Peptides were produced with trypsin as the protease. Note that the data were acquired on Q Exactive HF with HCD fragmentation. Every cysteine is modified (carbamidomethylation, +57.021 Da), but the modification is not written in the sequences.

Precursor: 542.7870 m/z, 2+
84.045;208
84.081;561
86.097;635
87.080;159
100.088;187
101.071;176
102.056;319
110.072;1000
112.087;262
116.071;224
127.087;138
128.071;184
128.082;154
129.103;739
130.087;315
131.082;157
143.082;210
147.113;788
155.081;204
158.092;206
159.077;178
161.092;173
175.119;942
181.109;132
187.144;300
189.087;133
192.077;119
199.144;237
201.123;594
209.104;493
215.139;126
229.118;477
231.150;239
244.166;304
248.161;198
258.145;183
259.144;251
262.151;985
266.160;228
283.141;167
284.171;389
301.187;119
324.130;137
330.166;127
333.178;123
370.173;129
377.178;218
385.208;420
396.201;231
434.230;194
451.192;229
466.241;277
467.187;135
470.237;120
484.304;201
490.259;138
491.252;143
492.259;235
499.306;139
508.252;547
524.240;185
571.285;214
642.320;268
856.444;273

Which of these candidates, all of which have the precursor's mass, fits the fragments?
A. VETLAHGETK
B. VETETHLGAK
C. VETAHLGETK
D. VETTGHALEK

A, peptide VETLAHGETK. b and y ions with a match: 8 for A, 4 for B, 6 for C and 4 for D.

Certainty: secure, 99%
Annotation: H immonium = 110.07; y1 = 147.11; y1-18 = 129.10; L/I immonium = 86.10; a2 = 201.12; K-17 immonium = 84.08; b2 = 229.12; E immonium = 102.06; y1-17 = 130.09; y8 = 856.44; y6 = 642.32; y5 = 571.29; E-18 immonium = 84.05; y2 = 248.16; y4 = 434.23; internal-HGE = 324.13; b3 = 330.17